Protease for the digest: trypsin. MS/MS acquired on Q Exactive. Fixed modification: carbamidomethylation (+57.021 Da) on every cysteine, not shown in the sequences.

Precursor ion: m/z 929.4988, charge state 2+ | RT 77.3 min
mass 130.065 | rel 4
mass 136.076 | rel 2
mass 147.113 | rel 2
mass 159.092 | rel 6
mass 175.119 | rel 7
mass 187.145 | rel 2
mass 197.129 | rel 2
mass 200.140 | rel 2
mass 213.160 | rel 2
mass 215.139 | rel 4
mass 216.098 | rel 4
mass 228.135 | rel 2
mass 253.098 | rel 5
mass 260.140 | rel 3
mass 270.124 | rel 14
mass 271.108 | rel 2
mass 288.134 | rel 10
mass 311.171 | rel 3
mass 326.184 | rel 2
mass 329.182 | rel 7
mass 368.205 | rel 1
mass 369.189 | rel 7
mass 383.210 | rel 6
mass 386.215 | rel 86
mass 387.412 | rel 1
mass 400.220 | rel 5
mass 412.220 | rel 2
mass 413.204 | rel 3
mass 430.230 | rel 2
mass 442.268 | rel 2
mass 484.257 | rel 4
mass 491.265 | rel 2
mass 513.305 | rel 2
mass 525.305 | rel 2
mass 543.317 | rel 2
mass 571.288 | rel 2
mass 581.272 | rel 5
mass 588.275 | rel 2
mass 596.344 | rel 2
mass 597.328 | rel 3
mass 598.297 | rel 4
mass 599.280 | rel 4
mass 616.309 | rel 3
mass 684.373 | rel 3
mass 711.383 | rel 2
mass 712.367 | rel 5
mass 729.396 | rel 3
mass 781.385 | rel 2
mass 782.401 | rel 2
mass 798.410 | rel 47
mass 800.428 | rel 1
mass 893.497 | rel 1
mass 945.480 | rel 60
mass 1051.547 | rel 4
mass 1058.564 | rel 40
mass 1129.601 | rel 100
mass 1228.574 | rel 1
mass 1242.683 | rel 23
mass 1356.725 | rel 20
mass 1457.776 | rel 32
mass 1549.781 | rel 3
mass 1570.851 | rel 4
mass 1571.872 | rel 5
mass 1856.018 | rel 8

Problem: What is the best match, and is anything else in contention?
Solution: WTITNIAIFPISDPNR
Reliability: very high

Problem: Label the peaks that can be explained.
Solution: 175.119 y1 | 386.215 y3 | 588.275 y5 | 798.410 y7 | 945.480 y8 | 1058.564 y9 | 1129.601 y10 | 1242.683 y11 | 1356.725 y12 | 1457.776 y13 | 1570.851 y14 | 288.134 b2 | 616.309 b5 | 729.396 b6 | 800.428 b7 | 368.205 y3-H2O | 369.189 y3-NH3 | 781.385 y7-NH3 | 270.124 b2-H2O | 383.210 b3-H2O | 484.257 b4-H2O | 598.297 b5-H2O | 599.280 b5-NH3 | 711.383 b6-H2O | 712.367 b6-NH3 | 260.140 a2 | 187.145 internal TI-CO | 197.129 internal TI-H2O | 200.140 internal NI-CO | 215.139 internal TI | 216.098 internal TN | 228.135 internal NI | 311.171 internal ITN-H2O | 329.182 internal ITN | 400.220 internal TNIA | 413.204 internal PISD | 430.230 internal TITN | 442.268 internal ITNI | 159.092 imm W

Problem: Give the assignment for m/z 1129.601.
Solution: m/z 1129.601 is labelled y10, which refers to the last 10 residues (AIFPISDPNR), charge 1+.

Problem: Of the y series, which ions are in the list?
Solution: y1, y3, y5, y7, y8, y9, y10, y11, y12, y13 and y14.